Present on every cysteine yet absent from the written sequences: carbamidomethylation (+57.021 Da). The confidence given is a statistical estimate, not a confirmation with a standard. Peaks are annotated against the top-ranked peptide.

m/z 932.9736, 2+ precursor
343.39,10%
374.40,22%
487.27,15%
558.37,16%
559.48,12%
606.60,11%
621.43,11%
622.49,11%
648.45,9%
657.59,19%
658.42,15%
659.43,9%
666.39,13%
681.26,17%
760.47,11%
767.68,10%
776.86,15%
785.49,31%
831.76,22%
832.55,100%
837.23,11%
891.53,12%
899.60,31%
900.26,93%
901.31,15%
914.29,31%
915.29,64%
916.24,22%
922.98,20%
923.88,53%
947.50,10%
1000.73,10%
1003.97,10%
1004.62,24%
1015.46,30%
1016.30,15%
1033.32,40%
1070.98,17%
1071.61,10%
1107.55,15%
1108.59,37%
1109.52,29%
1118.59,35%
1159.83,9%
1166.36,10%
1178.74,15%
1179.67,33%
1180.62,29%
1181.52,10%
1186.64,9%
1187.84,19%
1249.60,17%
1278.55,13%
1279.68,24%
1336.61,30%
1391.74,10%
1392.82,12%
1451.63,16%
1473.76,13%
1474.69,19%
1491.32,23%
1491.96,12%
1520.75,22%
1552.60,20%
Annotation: 606.60 y5; 832.55 y7; 947.50 y8; 1004.62 y9; 1118.59 y10; 1249.60 y11; 1336.61 y12; 1451.63 y13; 1552.60 y14; 776.86 y14++; 1033.32 b10; 900.26 b9-H2O; 1015.46 b10-H2O; 923.88 precursor-H2O++
Putative IDs:
#1 QAITDSMNGDPELINIK[+6.0201] 99%
Error: -0.9 ppm | Matched intensity: 36% | Source protein: Mannosyltransferase KTR6 (KTR6, P54070) | Species: Saccharomyces cerevisiae | Neutral mass: 1863.933 Da | Order taken from the database: Q1-I3, P11-E12, L13-K17

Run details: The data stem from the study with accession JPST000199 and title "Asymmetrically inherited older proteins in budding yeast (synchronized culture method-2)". Species: Saccharomyces cerevisiae. Sample conditions: run type: fraction series; material: daughter cells; time: one synchronized cell cycle from virgin G1 cells; fraction: 2. enzyme=trypsin. Analysis was carried out on LTQ Orbitrap. Low-resolution MS/MS; allow 0.5 m/z on fragment masses.